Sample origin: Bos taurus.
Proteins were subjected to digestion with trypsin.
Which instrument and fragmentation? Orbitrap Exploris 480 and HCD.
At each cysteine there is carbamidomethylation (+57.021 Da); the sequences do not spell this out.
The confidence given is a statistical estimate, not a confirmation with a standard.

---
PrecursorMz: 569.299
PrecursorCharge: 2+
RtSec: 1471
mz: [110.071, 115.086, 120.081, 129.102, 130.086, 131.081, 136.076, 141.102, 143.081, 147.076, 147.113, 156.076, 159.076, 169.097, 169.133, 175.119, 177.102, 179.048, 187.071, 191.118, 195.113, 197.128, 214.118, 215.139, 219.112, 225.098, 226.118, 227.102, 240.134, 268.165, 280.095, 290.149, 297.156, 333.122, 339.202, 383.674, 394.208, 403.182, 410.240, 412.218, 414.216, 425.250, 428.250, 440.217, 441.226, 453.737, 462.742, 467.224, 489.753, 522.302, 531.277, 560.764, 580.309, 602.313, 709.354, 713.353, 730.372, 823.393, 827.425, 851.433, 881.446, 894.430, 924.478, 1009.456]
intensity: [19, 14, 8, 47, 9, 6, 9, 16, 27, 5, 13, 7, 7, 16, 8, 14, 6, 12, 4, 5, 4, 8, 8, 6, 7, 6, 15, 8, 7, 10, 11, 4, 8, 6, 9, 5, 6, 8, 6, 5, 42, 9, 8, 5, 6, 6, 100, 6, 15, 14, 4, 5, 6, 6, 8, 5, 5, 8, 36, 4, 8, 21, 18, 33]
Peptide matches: {"AAAPPQAKPEGT": 0.99}
Chemical formula: C49H80N14O17
Calculated mass: 1136.5826 Da
Bond coverage: 7 of 11
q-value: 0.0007
Protein match: Gamma-soluble NSF attachment protein (NAPG, P81127)
Location: 284-295
Organism: Bos taurus
Neutral mass: 1136.583 Da
Cleavage: one end was not made by the enzyme
Residues the ladder does not order: P9-T12
Peak assignments: 115.086 [a2+]; 143.081 [b2+]; 159.076 [y2-H2O+]; 214.118 [b3+]; 240.134 [internal-AAP]; 297.156 [internal-PQA]; 394.208 [internal-APPQ]; 403.182 [y4+]; 412.218 [internal-KPEG]; 414.216 [y8++]; 425.250 [internal-PQAK]; 453.737 [y9-H2O++]; 462.742 [y9++]; 489.753 [y10-NH3++]; 522.302 [internal-PPQAK]; 531.277 [y5+]; 602.313 [y6+]; 730.372 [y7+]; 827.425 [y8+]; 924.478 [y9+]